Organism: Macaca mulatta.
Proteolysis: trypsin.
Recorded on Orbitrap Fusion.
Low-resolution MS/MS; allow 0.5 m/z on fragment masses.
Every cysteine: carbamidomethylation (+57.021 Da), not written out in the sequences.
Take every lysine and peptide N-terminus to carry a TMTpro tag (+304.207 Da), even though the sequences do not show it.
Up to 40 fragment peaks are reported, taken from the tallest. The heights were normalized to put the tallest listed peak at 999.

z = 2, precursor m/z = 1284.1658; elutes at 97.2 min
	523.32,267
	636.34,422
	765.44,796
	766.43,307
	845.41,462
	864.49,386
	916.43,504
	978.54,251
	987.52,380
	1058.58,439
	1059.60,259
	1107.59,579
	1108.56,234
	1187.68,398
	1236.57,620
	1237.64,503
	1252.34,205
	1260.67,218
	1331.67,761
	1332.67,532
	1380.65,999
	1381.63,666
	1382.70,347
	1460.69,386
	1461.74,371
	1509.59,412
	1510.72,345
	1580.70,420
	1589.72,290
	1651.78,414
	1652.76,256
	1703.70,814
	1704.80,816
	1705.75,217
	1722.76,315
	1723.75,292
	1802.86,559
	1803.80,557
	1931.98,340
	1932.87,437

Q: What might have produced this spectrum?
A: AFLEVNEEGSEAAASTAIGIAGR (0.99)

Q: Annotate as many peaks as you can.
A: b10 (1380.65), y18 13C (1704.80), y18 (1703.70), b4 (765.44), y15 (1331.67), b10 13C (1381.63), b8 (1236.57), b7 (1107.59), y19 (1802.86), y19 13C (1803.80), y15 13C (1332.67), y10 (916.43), b8 13C (1237.64), y9 (845.41), y12 (1058.58), y20 13C (1932.87), b3 (636.34), b12 (1580.70), b13 (1651.78), b11 (1509.59), y13 (1187.68), y16 (1460.69), b5 (864.49), y11 (987.52), y16 13C (1461.74), b11 13C (1510.72), y20 (1931.98), b14 (1722.76), b4 13C (766.43), b14 13C (1723.75), y17 (1589.72), b2 (523.32), y12 13C (1059.60), b13 13C (1652.76), b6 (978.54), b7 13C (1108.56)